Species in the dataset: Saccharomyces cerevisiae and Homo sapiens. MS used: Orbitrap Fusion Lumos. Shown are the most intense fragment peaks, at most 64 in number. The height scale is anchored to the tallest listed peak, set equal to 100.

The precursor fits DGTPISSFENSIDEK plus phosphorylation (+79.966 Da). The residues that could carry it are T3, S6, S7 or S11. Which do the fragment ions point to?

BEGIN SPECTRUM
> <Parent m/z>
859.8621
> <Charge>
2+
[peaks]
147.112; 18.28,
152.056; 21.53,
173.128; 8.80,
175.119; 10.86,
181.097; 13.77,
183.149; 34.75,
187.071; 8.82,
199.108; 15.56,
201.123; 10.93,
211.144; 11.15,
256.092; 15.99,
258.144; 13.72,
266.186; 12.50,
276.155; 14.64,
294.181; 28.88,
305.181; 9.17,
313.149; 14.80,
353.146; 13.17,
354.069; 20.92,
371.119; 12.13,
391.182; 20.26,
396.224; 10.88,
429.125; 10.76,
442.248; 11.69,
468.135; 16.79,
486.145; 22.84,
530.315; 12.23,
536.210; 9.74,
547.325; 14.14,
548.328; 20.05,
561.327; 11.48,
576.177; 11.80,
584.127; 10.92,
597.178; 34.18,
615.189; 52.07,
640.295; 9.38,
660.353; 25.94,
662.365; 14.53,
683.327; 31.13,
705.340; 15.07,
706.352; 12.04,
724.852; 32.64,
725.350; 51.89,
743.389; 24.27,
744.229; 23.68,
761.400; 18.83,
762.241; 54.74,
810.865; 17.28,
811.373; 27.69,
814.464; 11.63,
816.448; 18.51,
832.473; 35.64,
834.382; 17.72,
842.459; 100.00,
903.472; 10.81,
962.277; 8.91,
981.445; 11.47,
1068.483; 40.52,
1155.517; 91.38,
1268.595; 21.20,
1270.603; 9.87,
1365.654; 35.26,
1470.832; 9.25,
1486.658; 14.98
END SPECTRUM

The residue carrying it is T3: DGT(+79.97)PISSFENSIDEK. A modification at T3 accounts for y12++ at 683.327, y10 at 1155.517 and y12 at 1365.654, whereas one at S6 does not. Placement on T3 fits y9 at 1068.483, y10 at 1155.517 and y12 at 1365.654; placement on S7 does not. The modification must be on T3, not on S11, to fit y9 at 1068.483, y10 at 1155.517 and y12 at 1365.654.

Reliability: 0.99
Peak identities: {"y1": 147.11, "y2": 276.16, "y3": 391.18, "y6": 705.34, "y7": 834.38, "y8": 981.45, "y9": 1068.48, "y10": 1155.52, "y11": 1268.60, "y12": 1365.65, "y12++": 683.33, "b3": 354.07, "y2-H2O": 258.14, "y13-H3PO4++": 724.85, "b3-H3PO4": 256.09, "b4-H3PO4": 353.15, "b7-H3PO4": 640.30, "precursor-H3PO4++": 810.87, "y6 13C": 706.35, "y13-H3PO4++ 13C": 725.35, "precursor-H3PO4++ 13C": 811.37}